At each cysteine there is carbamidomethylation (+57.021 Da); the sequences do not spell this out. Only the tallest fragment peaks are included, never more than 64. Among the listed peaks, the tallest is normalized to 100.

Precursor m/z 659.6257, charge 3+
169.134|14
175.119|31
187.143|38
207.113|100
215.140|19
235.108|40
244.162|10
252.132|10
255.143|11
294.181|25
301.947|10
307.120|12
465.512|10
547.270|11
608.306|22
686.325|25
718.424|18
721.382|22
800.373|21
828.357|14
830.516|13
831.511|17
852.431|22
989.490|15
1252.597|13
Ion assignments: 294.181 (y2), 608.306 (y5), 852.431 (y7), 989.490 (y8), 235.108 (b2), 207.113 (a2)
Ranking:
#1 YASSGTCGFGHMLGEQFK, good, 90%
PTMs: only the fixed ones
Formula: C86H125N23O27S2
Calculated mass: 1975.8557 Da
Mass error: -0.2 ppm
Share of listed intensity explained: 41%
Bond coverage: 5 of 17
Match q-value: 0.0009
Taxon: Cupriavidus metallidurans
Order taken from the database: Y1-A2, S3-G10, M12-L13, G14-Q16, F17-K18

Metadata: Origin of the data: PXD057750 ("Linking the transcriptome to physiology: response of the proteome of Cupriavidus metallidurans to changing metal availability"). Source species: Cupriavidus metallidurans CH34. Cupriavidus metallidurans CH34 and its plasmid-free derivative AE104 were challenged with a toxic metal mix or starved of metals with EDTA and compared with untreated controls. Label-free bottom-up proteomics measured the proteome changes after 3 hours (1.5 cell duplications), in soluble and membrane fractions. The sample: medium: Tris-buffered mineral salt medium with sodium gluconate. enzyme=trypsin. Instrument = Orbitrap Exploris 480; fragmentation = HCD.